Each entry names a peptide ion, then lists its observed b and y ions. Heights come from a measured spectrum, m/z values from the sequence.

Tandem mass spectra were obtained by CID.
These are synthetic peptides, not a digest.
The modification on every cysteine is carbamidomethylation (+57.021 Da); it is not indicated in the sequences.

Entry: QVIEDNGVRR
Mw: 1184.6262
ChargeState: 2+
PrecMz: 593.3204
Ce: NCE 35
mz_values: [175.1190, 228.1343, 301.1801, 331.2201, 341.2183, 358.6935, 423.2148, 430.2885, 470.2609, 479.7569, 487.3099, 506.2645, 529.2911, 601.3528, 699.3308, 716.3798, 845.4224, 855.4207, 958.5065, 1011.5218, 1057.5748]
intensity_values: [55, 20, 97, 4, 27, 41, 16, 1, 39, 29, 41, 19, 37, 100, 23, 25, 7, 5, 6, 41, 3]
annotation: ["y1", "b2", "y5^2", "y2", "b3", "y6^2", "y7^2", "y3", "b4", "y8^2", "y4", "b9^2", "y9^2", "y5", "b6", "y6", "y7", "b8", "y8", "b9", "y9"]

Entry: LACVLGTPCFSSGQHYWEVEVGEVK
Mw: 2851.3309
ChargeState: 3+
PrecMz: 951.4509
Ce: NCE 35
mz_values: [330.6818, 345.1591, 375.2238, 380.2160, 432.2453, 444.2275, 531.3137, 557.3116, 614.3331, 619.3086, 660.3563, 687.8381, 715.3807, 759.4247, 780.3781, 808.3714, 812.4335, 823.8941, 867.4101, 888.4673, 940.9443, 972.4641, 982.9427, 1020.9597, 1047.4640, 1069.4860, 1074.5466, 1096.9983, 1120.0099, 1148.5206, 1161.5195, 1205.0626, 1237.6100, 1239.5645, 1254.5968, 1293.5966, 1304.0858, 1334.6122, 1350.6180, 1374.6688, 1478.6766, 1559.7489, 1646.7809, 1880.8813]
intensity_values: [1, 4, 1, 1, 1, 6, 3, 14, 3, 1, 1, 2, 4, 1, 2, 1, 1, 2, 3, 5, 2, 1, 1, 1, 1, 64, 1, 1, 23, 100, 1, 44, 1, 1, 14, 1, 1, 3, 1, 1, 2, 1, 1, 1]
annotation: ["y6^2", "b3", "y3", "y7^2", "y4", "b4", "y5", "b5", "b6", "y10^2", "y6", "y11^2", "b7", "y7", "y13^2", "b15^2", "b8", "y14^2", "y15^2", "y8", "y16^2", "b9", "b17^2", "y17^2", "b18^2", "y18^2", "y9", "b19^2", "y19^2", "y20^2", "b20^2", "y21^2", "y10", "b22^2", "y22^2", "b12", "b23^2", "y23^2", "b13", "y11", "b14", "y13", "y14", "y16"]

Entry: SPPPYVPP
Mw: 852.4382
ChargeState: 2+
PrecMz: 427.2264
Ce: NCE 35
mz_values: [185.0921, 213.1234, 282.1448, 312.1918, 379.1976, 475.2551, 542.2609, 572.3079, 641.3293, 669.3607, 738.3821, 766.4134]
intensity_values: [1, 66, 1, 5, 1, 1, 4, 1, 100, 1, 6, 1]
annotation: ["b2", "y2", "b3", "y3", "b4", "y4", "b5", "y5", "b6", "y6", "b7", "y7"]

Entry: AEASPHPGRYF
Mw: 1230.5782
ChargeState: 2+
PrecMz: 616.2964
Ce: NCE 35
mz_values: [201.0870, 272.1241, 297.1375, 320.1661, 329.1496, 359.1561, 374.1747, 388.6956, 437.2219, 452.2252, 456.2089, 480.7379, 485.2507, 516.2565, 533.7569, 593.2678, 639.3250, 690.3206, 747.3420, 776.3839, 873.4366, 903.4431, 960.4686, 1031.5057, 1066.5065]
intensity_values: [6, 4, 1, 1, 1, 19, 1, 17, 24, 10, 2, 11, 3, 39, 26, 54, 100, 2, 3, 9, 40, 3, 5, 5, 3]
annotation: ["b2", "b3", "b6^2", "y5^2", "y2", "b4", "b8^2", "y6^2", "y7^2", "b9^2", "b5", "y8^2", "y3", "y9^2", "b10^2", "b6", "y5", "b7", "b8", "y6", "y7", "b9", "y8", "y9", "b10"]

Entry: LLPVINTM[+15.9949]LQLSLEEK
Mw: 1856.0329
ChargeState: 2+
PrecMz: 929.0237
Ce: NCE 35
mz_values: [276.1554, 324.2282, 405.1980, 423.2966, 480.2740, 518.2820, 536.3807, 604.3156, 605.3141, 650.4236, 661.3370, 717.8791, 718.3981, 751.4713, 767.4133, 815.9396, 846.4567, 898.5067, 959.5408, 1011.5907, 1106.5762, 1139.6493, 1207.6239, 1252.7334, 1321.6667, 1339.7654, 1434.7509, 1452.8495, 1533.8192, 1581.8921, 1630.8721, 1710.9347]
intensity_values: [1, 1, 2, 2, 1, 4, 2, 1, 6, 2, 1, 3, 8, 2, 1, 100, 5, 4, 3, 4, 3, 5, 6, 6, 11, 5, 7, 3, 1, 2, 3, 2]
annotation: ["y2", "b3", "y3", "b4", "y8^2", "y4", "b5", "y10^2", "y5", "b6", "y11^2", "y12^2", "y6", "b7", "y13^2", "y14^2", "y7", "b8", "y8", "b9", "y9", "b10", "y10", "b11", "y11", "b12", "y12", "b13", "y13", "b14", "y14", "b15"]

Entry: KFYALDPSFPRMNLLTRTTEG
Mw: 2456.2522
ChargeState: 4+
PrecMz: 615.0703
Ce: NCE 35
mz_values: [205.0819, 220.1206, 276.1707, 282.1428, 306.1296, 312.1812, 332.6667, 369.6947, 389.2087, 407.1772, 418.2211, 431.2311, 439.2340, 441.5679, 445.7507, 461.7371, 485.2481, 510.2711, 512.6048, 523.2624, 535.2713, 541.6155, 560.9571, 563.2784, 568.2924, 573.9664, 598.6517, 623.3552, 632.3343, 646.3430, 664.3260, 673.6824, 684.3680, 694.8694, 718.0506, 727.3685, 738.3821, 751.7332, 768.4036, 777.4101, 784.3900, 811.9196, 835.4349, 840.9319, 860.4460, 890.4942, 897.4740, 917.9595, 922.4669, 974.5015, 1004.5371, 1010.0200, 1069.5353, 1076.5723, 1091.5516, 1127.0961, 1135.5776, 1165.0859, 1191.6173, 1535.7999]
intensity_values: [1, 1, 1, 1, 1, 2, 3, 6, 5, 1, 3, 1, 8, 1, 1, 6, 2, 9, 12, 5, 10, 4, 24, 11, 50, 78, 15, 10, 8, 3, 59, 2, 7, 64, 6, 3, 47, 25, 18, 17, 24, 7, 3, 100, 22, 1, 7, 2, 4, 1, 1, 1, 2, 1, 1, 1, 1, 1, 1, 1]
annotation: ["y2", "b3^2", "b2", "y5^2", "y3", "b5^2", "y6^2", "b6^2", "y7^2", "y4", "b7^2", "y11^3", "b3", "b11^3", "y8^2", "b8^2", "b12^3", "b4", "y13^3", "b13^3", "b9^2", "y14^3", "b14^3", "y5", "y10^2", "y15^3", "b15^3", "b5", "b16^3", "y11^2", "y6", "y18^3", "b17^3", "y12^2", "b18^3", "b12^2", "b6", "b19^3", "y13^2", "y7", "b13^2", "y14^2", "b7", "b14^2", "y15^2", "y8", "b15^2", "y16^2", "b8", "y17^2", "y9", "y18^2", "b9", "b18^2", "y19^2", "b19^2", "y10", "y20^2", "b20^2", "y13"]

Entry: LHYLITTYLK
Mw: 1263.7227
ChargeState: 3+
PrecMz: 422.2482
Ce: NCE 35
mz_values: [126.0788, 147.1128, 212.1337, 251.1503, 260.1969, 262.6576, 264.1525, 313.1814, 320.6945, 369.7234, 371.2183, 414.2136, 421.7422, 423.2602, 503.2738, 524.3079, 527.2977, 576.3266, 625.3555, 640.3817, 738.4396, 741.4294, 842.4771, 1005.5404]
intensity_values: [1, 8, 1, 4, 6, 13, 2, 82, 55, 8, 64, 35, 1, 2, 9, 45, 46, 17, 100, 40, 1, 8, 1, 1]
annotation: ["b2^2", "y1", "y3^2", "b2", "y2", "y4^2", "b4^2", "y5^2", "b5^2", "y6^2", "b6^2", "b3", "b7^2", "y3", "b8^2", "y4", "b4", "y9^2", "y5", "b5", "y6", "b6", "b7", "b8"]

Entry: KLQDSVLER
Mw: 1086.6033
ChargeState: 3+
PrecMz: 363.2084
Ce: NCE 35
mz_values: [121.5968, 152.5844, 175.1190, 209.1264, 242.1863, 243.1396, 258.6606, 286.6556, 302.1767, 304.1616, 336.1898, 359.6901, 370.2449, 392.7318, 417.2456, 423.7194, 457.2531, 485.2718, 516.3140, 572.3038, 603.3461, 671.3723, 718.3730, 784.4564, 846.4316]
intensity_values: [1, 1, 3, 31, 1, 1, 7, 11, 1, 17, 35, 1, 2, 16, 100, 2, 2, 2, 15, 19, 1, 15, 1, 1, 1]
annotation: ["b2^2", "y2^2", "y1", "y3^2", "b2", "b4^2", "y4^2", "b5^2", "y5^2", "y2", "b6^2", "y6^2", "b3", "b7^2", "y3", "y7^2", "b8^2", "b4", "y4", "b5", "y5", "b6", "y6", "b7", "y7"]

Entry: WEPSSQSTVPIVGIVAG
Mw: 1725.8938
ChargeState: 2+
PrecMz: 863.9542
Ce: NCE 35
mz_values: [246.1448, 316.1292, 413.1819, 416.2504, 500.2140, 515.3188, 587.2460, 628.4028, 715.3046, 725.4556, 802.3366, 824.5240, 903.3843, 925.5717, 1002.4527, 1012.6037, 1099.5055, 1140.6624, 1212.5895, 1227.6943, 1311.6580, 1368.6794, 1411.7792, 1481.7634, 1580.8319]
intensity_values: [1, 1, 1, 1, 1, 2, 1, 1, 4, 95, 2, 14, 14, 1, 100, 4, 1, 1, 3, 1, 4, 1, 1, 2, 1]
annotation: ["y3", "b2", "b3", "y5", "b4", "y6", "b5", "y7", "b6", "y8", "b7", "y9", "b8", "y10", "b9", "y11", "b10", "y12", "b11", "y13", "b12", "b13", "y15", "b14", "b15"]

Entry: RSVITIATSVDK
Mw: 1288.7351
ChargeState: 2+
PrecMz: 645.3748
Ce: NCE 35
mz_values: [244.1404, 262.1397, 335.7159, 343.2088, 361.2082, 367.2082, 371.2345, 421.7584, 448.2402, 456.2929, 474.2740, 514.8086, 549.2878, 557.3406, 567.3243, 620.3250, 670.4246, 733.4091, 741.4617, 834.4567, 842.5094, 929.5414, 947.5408, 1028.6099, 1046.6093, 1133.6412, 1143.6368]
intensity_values: [7, 38, 4, 3, 13, 2, 12, 3, 27, 34, 5, 9, 27, 23, 1, 40, 53, 10, 55, 12, 37, 42, 5, 88, 5, 15, 100]
annotation: ["b2", "y2", "b6^2", "b3", "y3", "y7^2", "b7^2", "b8^2", "y4", "b4", "y9^2", "b10^2", "y5", "b5", "y11^2", "y6", "b6", "y7", "b7", "y8", "b8", "b9", "y9", "b10", "y10", "y11", "b11"]

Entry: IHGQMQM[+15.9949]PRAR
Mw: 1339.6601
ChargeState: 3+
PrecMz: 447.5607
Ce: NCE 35
mz_values: [175.1190, 246.1561, 250.1586, 251.1503, 284.1390, 308.1717, 323.6763, 348.1683, 387.7056, 421.6860, 436.2303, 453.2258, 470.2124, 499.3099, 517.2551, 545.7659, 567.2708, 583.7815, 614.2953, 646.3453, 695.3293, 842.3647, 905.4444, 939.4175, 1033.5029]
intensity_values: [1, 1, 1, 16, 1, 1, 1, 1, 1, 2, 40, 1, 1, 1, 3, 100, 1, 1, 3, 1, 1, 1, 1, 1, 1]
annotation: ["y1", "y2", "y4^2", "b2", "b5^2", "b3", "y5^2", "b6^2", "y6^2", "b7^2", "b4", "y7^2", "b8^2", "y4", "y8^2", "y9^2", "b5", "b10^2", "y10^2", "y5", "b6", "b7", "y7", "b8", "y8"]

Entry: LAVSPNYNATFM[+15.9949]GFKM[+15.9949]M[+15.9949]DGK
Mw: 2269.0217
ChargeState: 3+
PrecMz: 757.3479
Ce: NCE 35
mz_values: [233.6019, 284.1969, 307.1196, 319.1612, 371.1671, 371.2289, 466.1966, 468.2816, 473.2121, 546.7297, 582.3246, 613.2320, 670.7878, 706.3064, 741.3270, 745.3879, 763.3278, 829.4058, 844.8595, 859.4308, 888.3954, 901.8810, 902.9235, 930.4680, 945.4169, 950.4073, 976.4412, 1031.5156, 1092.4523, 1178.5841, 1239.5206, 1325.6195, 1382.6409, 1411.6055, 1529.7094, 1688.7117, 1802.7546]
intensity_values: [1, 3, 1, 1, 6, 6, 1, 1, 1, 1, 1, 1, 1, 1, 1, 2, 1, 1, 3, 1, 1, 4, 1, 1, 1, 100, 1, 1, 1, 1, 1, 1, 1, 1, 1, 1, 1]
annotation: ["y4^2", "b3", "y5^2", "y3", "y6^2", "b4", "y4", "b5", "y8^2", "y9^2", "b6", "y5", "y11^2", "y12^2", "y6", "b7", "y13^2", "b15^2", "y14^2", "b8", "y7", "y15^2", "b16^2", "b9", "y8", "y16^2", "b17^2", "b10", "y9", "b11", "y10", "b12", "b13", "y12", "b14", "y14", "y15"]

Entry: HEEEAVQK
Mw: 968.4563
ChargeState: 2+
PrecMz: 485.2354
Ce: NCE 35
mz_values: [147.1128, 223.1421, 267.1088, 275.1714, 352.1847, 374.2398, 416.7060, 574.3195, 596.2311, 695.2995, 703.3621, 823.3581, 832.4047]
intensity_values: [7, 4, 69, 13, 11, 63, 33, 55, 33, 86, 100, 44, 50]
annotation: ["y1", "y4^2", "b2", "y2", "y6^2", "y3", "y7^2", "y5", "b5", "b6", "y6", "b7", "y7"]